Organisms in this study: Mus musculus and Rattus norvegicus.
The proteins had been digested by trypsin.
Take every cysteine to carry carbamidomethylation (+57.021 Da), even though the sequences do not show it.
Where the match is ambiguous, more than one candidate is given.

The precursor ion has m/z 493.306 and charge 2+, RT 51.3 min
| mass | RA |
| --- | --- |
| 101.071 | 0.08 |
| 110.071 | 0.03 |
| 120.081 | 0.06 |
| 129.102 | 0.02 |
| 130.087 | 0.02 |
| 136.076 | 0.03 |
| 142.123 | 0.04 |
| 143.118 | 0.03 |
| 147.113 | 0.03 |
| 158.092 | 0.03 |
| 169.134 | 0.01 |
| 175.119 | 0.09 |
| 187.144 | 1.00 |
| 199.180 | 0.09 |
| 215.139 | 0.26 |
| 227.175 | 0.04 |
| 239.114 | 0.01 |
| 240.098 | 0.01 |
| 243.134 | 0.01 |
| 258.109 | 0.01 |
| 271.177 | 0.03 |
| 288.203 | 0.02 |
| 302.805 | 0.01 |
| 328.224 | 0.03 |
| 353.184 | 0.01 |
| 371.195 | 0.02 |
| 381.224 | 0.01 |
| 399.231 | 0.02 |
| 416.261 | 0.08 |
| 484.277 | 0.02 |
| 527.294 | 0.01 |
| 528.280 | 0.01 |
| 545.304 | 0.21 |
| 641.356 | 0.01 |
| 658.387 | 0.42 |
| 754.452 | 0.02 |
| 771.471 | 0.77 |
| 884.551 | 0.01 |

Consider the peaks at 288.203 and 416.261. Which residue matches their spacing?
Spacing 128.058 -> glutamine (Q), residue mass 128.059.

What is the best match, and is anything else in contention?
TIILEQLR (confidence 99%)

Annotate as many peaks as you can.
175.119 [y1], 288.203 [y2], 416.261 [y3], 545.304 [y4], 658.387 [y5], 771.471 [y6], 884.551 [y7], 215.139 [b2], 328.224 [b3], 158.092 [y1-NH3], 271.177 [y2-NH3], 399.231 [y3-NH3], 527.294 [y4-H2O], 528.280 [y4-NH3], 641.356 [y5-NH3], 754.452 [y6-NH3], 187.144 [a2], 199.180 [int(II-CO)], 227.175 [int(II)], 240.098 [int(EQ-H2O)], 243.134 [int(LE)], 258.109 [int(EQ)], 353.184 [int(LEQ-H2O)], 371.195 [int(LEQ)], 484.277 [int(ILEQ)], 101.071 [imm Q]